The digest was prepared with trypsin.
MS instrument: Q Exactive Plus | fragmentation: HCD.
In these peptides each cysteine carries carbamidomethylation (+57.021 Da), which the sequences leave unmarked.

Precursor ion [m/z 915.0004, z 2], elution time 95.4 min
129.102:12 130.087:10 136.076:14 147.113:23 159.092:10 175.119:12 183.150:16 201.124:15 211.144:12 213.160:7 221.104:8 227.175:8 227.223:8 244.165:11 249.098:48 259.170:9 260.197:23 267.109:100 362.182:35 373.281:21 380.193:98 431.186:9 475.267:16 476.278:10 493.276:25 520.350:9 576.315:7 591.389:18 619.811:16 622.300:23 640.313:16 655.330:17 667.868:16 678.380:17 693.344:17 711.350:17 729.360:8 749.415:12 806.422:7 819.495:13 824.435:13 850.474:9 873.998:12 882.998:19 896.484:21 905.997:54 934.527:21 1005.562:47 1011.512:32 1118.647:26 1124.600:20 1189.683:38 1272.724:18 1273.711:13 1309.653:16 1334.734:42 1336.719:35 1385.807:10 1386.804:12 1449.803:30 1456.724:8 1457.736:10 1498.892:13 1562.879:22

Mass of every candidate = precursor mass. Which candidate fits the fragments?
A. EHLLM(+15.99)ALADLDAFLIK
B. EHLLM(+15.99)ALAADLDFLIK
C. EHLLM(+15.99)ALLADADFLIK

(A)

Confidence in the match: almost certain
Matched peaks: 267.109 is b2, 380.193 is b3, 905.997 is precursor-H2O++, 249.098 is b2-H2O, 1005.562 is y9, 1189.683 is y11, 362.182 is b3-H2O, 1336.719 is y12, 1449.803 is y13, 1118.647 is y10, 493.276 is b4, 622.300 is b5-H2O, 260.197 is y2, 147.113 is y1, 1562.879 is y14, 373.281 is y3, 934.527 is y8, 882.998 is precursor-CH4SO++, 591.389 is y5, 1272.724 is y12-CH4SO, 711.350 is b6, 693.344 is b6-H2O, 655.330 is b12++, 640.313 is b5, 1309.653 is b12, 475.267 is b4-H2O, 619.811 is b11++, 824.435 is b7, 1498.892 is y14-CH4SO, 819.495 is y7, 129.102 is y1-H2O, 1386.804 is y13-CH4SO M+1, 1385.807 is y13-CH4SO, 130.087 is y1-NH3, 1457.736 is b13 M+1, 520.350 is y4, 850.474 is y15++, 1456.724 is b13, 227.175 is int LL, 806.422 is b7-H2O, 576.315 is b5-CH4SO